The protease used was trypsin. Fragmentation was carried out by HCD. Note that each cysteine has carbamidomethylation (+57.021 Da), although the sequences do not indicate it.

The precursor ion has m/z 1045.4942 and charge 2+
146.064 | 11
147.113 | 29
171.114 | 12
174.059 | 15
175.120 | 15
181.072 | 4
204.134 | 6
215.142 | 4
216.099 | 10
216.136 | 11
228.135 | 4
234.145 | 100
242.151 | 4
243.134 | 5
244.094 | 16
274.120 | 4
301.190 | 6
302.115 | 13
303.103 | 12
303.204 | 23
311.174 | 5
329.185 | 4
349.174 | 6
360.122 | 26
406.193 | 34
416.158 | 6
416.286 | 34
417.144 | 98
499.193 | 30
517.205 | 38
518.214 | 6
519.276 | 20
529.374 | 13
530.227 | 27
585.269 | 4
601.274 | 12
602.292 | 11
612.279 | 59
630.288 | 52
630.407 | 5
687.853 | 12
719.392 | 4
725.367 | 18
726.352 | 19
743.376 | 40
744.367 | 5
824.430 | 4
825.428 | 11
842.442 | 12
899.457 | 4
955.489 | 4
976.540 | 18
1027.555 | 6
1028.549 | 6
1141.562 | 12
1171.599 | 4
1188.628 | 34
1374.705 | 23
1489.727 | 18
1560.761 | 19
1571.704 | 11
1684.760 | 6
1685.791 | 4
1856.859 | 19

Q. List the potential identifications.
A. (ac)-MEGGLADGEPDRTSLLGDSK [confident]

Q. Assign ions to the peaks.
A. [(146.064, "a1+"), (147.113, "y1+"), (171.114, "internal-GL"), (174.059, "b1+"), (216.136, "y2-H2O+"), (228.135, "internal-GGL"), (234.145, "y2+"), (242.151, "internal-GLA"), (244.094, "internal-EGG"), (303.103, "b2+"), (349.174, "y3+"), (360.122, "b3+"), (406.193, "y4+"), (417.144, "b4+"), (519.276, "y5+"), (530.227, "b5+"), (601.274, "b6+"), (687.853, "y13++"), (719.392, "y7+"), (976.540, "y9+"), (1171.599, "y11-NH3+"), (1188.628, "y11+"), (1374.705, "y13+"), (1489.727, "y14+"), (1560.761, "y15+"), (1571.704, "b15+"), (1684.760, "b16+"), (1856.859, "b18+")]

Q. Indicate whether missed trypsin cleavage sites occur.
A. missed=1; after R12.

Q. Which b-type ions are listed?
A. b1, b2, b3, b4, b5, b6, b15, b16 and b18.

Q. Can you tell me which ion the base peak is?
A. The peak at m/z 234.145 is assigned to y2+, which represents the last 2 residues (SK), charge 1+.